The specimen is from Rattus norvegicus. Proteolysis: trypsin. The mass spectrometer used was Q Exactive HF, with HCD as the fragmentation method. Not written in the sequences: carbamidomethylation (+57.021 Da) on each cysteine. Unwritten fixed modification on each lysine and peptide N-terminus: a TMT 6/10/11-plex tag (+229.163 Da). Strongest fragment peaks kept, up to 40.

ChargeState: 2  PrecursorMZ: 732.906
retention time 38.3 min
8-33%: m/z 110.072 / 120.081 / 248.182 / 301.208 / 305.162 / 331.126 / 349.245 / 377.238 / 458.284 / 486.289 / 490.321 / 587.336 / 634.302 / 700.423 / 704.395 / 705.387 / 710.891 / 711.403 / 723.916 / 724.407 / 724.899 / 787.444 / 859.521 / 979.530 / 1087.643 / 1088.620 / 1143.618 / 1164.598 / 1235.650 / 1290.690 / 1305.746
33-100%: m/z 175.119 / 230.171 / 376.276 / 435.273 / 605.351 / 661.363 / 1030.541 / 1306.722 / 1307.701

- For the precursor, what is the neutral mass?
  The calculation (m/z − 1.00728) × 2 returns 1463.797 Da.

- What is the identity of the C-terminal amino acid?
  Arginine (R)

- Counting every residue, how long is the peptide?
  11 residues.

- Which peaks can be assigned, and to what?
  175.119 = y_1, 435.273 = y_3, 979.530 = y_8, 1164.598 = y_10, 301.208 = b_1, 486.289 = b_3, 587.336 = b_4, 700.423 = b_5, 787.444 = b_6, 1030.541 = b_8, 1143.618 = b_9, 1290.690 = b_10, 305.162 = y_2-17, 331.126 = SQD internal, 120.081 = imm. F, 230.171 = whole tag

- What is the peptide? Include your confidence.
  AGQTLSQDLFR
Chance of being right: 0.99

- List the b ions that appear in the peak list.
  b1, b3, b4, b5, b6, b8, b9 and b10.